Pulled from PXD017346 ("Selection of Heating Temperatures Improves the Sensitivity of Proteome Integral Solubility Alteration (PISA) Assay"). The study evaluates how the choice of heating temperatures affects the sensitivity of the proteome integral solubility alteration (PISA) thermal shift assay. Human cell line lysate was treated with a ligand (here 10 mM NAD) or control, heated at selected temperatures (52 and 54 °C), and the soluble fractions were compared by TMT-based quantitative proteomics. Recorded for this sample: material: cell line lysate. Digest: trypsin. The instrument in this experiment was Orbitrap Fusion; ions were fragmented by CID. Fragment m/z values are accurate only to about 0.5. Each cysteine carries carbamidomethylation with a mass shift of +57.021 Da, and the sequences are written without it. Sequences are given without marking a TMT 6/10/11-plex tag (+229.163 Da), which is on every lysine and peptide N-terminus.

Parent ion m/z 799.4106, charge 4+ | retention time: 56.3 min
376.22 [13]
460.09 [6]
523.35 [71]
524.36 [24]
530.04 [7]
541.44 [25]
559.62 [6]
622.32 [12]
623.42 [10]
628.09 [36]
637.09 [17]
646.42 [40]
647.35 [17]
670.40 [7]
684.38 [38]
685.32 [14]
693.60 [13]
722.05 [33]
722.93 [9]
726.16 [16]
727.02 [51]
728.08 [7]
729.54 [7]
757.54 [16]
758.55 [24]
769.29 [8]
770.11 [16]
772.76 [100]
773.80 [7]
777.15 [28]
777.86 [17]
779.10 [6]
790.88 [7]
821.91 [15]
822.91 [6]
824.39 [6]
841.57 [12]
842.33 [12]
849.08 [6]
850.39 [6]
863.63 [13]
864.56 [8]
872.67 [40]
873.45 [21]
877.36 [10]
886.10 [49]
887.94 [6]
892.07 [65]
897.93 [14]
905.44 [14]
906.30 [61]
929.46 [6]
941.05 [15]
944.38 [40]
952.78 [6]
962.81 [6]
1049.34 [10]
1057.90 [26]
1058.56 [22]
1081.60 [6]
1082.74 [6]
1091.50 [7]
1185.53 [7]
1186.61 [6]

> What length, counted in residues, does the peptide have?
It contains 24 residues.

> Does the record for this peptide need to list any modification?
No modification to report.

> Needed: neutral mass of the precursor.
First m/z − 1.00728, then × 4: 3193.613 Da.

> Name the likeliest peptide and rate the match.
TEAYEYAQSLGAETCPLPSFQVFK (secure)

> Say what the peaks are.
376.22,y1
460.09,b2
523.35,y2
524.36,y2 13C
541.44,y7++
622.32,y3
646.42,y9++
722.05,b11++
757.54,b12++
777.15,y11++
821.91,b13++
841.57,y12++
863.63,b14-H2O++
872.67,b14++
877.36,y13++
905.44,y14++
1057.90,b17++
1081.60,y7
1185.53,b8